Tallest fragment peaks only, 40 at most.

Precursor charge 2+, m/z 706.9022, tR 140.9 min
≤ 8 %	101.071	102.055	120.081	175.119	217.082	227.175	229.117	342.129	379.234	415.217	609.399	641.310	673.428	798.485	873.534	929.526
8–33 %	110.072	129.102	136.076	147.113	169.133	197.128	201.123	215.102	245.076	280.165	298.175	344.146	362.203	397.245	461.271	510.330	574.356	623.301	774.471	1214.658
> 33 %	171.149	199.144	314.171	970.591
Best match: VVDEPVTVIVSQK
Assignment confidence: 99%
Modified residues: none
Formula: C63H109N15O21
Theoretical neutral mass: 1411.7922 Da
Error: -1.7 ppm
Share of listed intensity explained: 86%
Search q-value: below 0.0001
Protein: DNA topoisomerase 4 subunit A (parC, A0ABR4RCH6)
Protein positions: 527-539
Species: Bordetella bronchiseptica
Neutral mass: 1411.790 Da
Residues the ladder does not order: S11-Q12
Explained peaks: 147.113 y1 | 362.203 y3 | 461.271 y4 | 574.356 y5 | 673.428 y6 | 774.471 y7 | 873.534 y8 | 970.591 y9 | 1214.658 y11 | 199.144 b2 | 314.171 b3 | 129.102 y1-18 | 171.149 a2 | 169.133 PV-28 internal | 197.128 PV internal | 201.123 VT internal | 215.102 VD internal | 217.082 DE-28 internal | 245.076 DE internal | 280.165 PVT-18 internal | 298.175 PVT internal | 342.129 DEP internal | 344.146 VDE internal | 397.245 PVTV internal | 510.330 PVTVI internal | 609.399 PVTVIV internal | 101.071 immonium Q | 102.055 immonium E

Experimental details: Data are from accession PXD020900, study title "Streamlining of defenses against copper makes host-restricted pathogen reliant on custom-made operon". Taxon: Bordetella bronchiseptica. Experimental condition: material: cells; medium: Stainer-Scholte medium. Digestion of the proteins employed trypsin. The mass spectrometer was Q Exactive.